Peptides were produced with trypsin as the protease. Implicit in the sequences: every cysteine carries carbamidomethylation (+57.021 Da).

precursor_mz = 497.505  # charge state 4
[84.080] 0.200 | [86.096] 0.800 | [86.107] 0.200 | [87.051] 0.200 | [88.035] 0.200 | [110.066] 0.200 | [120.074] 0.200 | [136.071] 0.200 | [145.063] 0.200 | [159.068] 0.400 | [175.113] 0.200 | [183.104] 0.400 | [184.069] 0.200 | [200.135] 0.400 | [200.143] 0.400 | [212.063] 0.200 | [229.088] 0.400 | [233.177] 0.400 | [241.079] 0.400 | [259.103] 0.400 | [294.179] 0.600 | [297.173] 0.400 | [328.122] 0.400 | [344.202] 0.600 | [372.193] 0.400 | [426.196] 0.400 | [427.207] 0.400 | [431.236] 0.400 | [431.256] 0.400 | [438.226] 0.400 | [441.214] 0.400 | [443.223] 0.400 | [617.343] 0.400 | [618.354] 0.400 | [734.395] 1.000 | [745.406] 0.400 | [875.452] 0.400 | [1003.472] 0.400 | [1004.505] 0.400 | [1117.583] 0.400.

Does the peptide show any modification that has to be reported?
No, there is none to report.

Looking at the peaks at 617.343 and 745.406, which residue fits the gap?
Spacing 128.063 -> glutamine (Q), residue mass 128.059.

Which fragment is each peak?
[(84.080, "immonium K-NH3"), (86.096, "immonium L/I"), (145.063, "b2"), (259.103, "b3"), (294.179, "y2"), (372.193, "b4"), (426.196, "b5-NH3"), (431.236, "y3"), (443.223, "b5"), (617.343, "y5"), (745.406, "y6"), (1003.472, "y8")]

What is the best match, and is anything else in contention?
SGNLASLNNLEEQSVHFK (confidence 99%)

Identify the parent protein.
Hemolysin (AM496_06420, A0ABD4B4R5, Helicobacter pylori), residues 52 to 69 (other genes whose proteins hold it: 17).